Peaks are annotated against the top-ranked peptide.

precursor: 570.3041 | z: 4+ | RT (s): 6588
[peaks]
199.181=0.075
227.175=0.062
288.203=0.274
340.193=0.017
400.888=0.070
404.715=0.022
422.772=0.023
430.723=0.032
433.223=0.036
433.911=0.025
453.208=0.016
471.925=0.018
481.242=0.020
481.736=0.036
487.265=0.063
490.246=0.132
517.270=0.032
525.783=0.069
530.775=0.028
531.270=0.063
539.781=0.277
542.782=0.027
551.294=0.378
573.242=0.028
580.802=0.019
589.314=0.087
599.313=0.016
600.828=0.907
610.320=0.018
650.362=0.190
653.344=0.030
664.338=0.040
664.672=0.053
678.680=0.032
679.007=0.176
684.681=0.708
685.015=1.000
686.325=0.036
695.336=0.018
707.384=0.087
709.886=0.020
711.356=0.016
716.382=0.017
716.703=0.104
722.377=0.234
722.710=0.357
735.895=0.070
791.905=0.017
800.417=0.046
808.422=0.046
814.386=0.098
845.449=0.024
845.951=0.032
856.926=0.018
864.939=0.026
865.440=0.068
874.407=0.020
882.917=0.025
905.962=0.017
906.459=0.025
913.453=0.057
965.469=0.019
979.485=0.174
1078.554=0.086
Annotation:
288.203 y2 +LR
589.314 y4 +WD
430.723 y6^2+ +DR
487.265 y7^2+ +L
551.294 y8^2+ +Q
600.828 y9^2+ +V
400.888 y9^3+
650.362 y10^2+ +V
433.911 y10^3+
707.384 y11^2+ +N
471.925 y11^3+
735.895 y12^2+ +G
800.417 y13^2+ +E
864.939 y14^2+ +E
684.681 y17^3+ +SHV
722.377 y18^3+ +L
227.175 b2 +IL
340.193 b6^2+
808.422 b7 +E
404.715 b7^2+
865.440 b8 +G
433.223 b8^2+
979.485 b9 +N
490.246 b9^2+
1078.554 b10 +V
539.781 b10^2+
653.344 b12^2+ +VQ
709.886 b13^2+ +L
845.449 b15^2+ +DR
664.338 b17^3+ +WD
542.782 y8-NH3^2+
791.905 y13-NH3^2+
905.962 y15-NH3^2+
481.242 b9-H2O^2+
481.736 b9-NH3^2+
530.775 b10-H2O^2+
531.270 b10-NH3^2+
580.802 b11-NH3^2+
199.181 a2
453.208 internal SHVE
573.242 internal DRWD
664.672 b17^3+ isotope
685.015 y17^3+ isotope
722.710 y18^3+ isotope
845.951 b15^2+ isotope
906.459 y15-NH3^2+ isotope
Peptide call: ILSHVEEGNVVQLDRWDLR
Certainty: 0.99
Formula: C100H160N30O31
Calculated monoisotopic mass: 2277.1866 Da
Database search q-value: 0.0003
Precursor neutral mass: 2277.187 Da

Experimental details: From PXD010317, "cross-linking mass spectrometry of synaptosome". Source organism: Mus musculus. Experimental condition: run type: fraction series; strain: C57BL/6; material: hippocampus; extract: synaptosome fraction; treatment: DSSO cross-linking; fraction: SCX fraction 19. The proteins had been digested by trypsin. Instrument and fragmentation method: LTQ Orbitrap Elite, CID.